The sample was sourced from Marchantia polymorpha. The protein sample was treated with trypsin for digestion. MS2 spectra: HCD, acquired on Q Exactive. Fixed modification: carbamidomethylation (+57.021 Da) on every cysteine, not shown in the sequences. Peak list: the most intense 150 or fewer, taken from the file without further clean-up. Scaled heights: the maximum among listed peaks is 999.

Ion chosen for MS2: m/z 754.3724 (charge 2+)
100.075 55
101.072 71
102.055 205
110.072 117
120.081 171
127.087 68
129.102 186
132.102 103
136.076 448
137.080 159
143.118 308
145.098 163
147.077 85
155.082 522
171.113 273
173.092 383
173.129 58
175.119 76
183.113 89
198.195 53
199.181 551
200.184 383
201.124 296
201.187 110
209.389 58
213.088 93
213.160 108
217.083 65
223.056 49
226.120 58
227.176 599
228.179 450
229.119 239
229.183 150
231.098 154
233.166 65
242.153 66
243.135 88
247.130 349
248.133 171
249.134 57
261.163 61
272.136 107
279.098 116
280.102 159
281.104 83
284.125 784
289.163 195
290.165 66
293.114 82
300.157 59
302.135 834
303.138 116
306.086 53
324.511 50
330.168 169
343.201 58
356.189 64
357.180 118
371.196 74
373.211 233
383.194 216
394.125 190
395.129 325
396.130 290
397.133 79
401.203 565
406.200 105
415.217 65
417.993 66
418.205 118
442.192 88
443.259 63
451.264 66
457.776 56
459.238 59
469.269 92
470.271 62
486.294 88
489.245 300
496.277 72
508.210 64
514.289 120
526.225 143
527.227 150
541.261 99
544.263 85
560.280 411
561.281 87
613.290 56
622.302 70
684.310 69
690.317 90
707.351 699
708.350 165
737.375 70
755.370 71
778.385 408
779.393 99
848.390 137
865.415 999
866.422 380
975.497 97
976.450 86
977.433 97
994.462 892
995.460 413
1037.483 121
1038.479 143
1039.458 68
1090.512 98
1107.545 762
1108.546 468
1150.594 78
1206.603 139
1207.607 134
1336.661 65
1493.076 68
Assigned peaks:
  289.163 y2 +RN
  418.205 y3 +E
  489.245 y4 +A
  560.280 y5 +A
  707.351 y6 +F
  778.385 y7 +A
  865.415 y8 +S
  994.462 y9 +E
  1107.545 y10 +L
  1206.603 y11 +V
  173.092 b2 +AT
  302.135 b3 +E
  401.203 b4 +V
  514.289 b5 +L
  272.136 y2-NH3
  690.317 y6-NH3
  848.390 y8-NH3
  976.450 y9-H2O
  977.433 y9-NH3
  1090.512 y10-NH3
  155.082 b2-H2O
  284.125 b3-H2O
  383.194 b4-H2O
  496.277 b5-H2O
  145.098 a2
  373.211 a4
  486.294 a5
  201.124 internal-EV-CO
  213.088 internal-TE-H2O
  213.160 internal-VL
  217.083 internal-ES
  229.119 internal-EV
  231.098 internal-TE
  243.135 internal-LE
  330.168 internal-TEV
  102.055 immonium E
  120.081 immonium F
  290.165 y2 iso1
  303.138 b3 iso1
  561.281 y5 iso1
  708.350 y6 iso1
  779.393 y7 iso1
  866.422 y8 iso1
  995.460 y9 iso1
  1108.546 y10 iso1
  1207.607 y11 iso1
Possible peptides:
1. ATEVLESAFAAERN (confidence 99%)
PTMs: none
Precursor error: -0.8 ppm
Source protein: C-CAP/cofactor C-like domain-containing protein (AXG93_613s1030, A0A176VNS2)
Measured neutral mass: 1506.730 Da
Specificity: one end was not made by the enzyme
Stretches of unproven order: A1-T2, R13-N14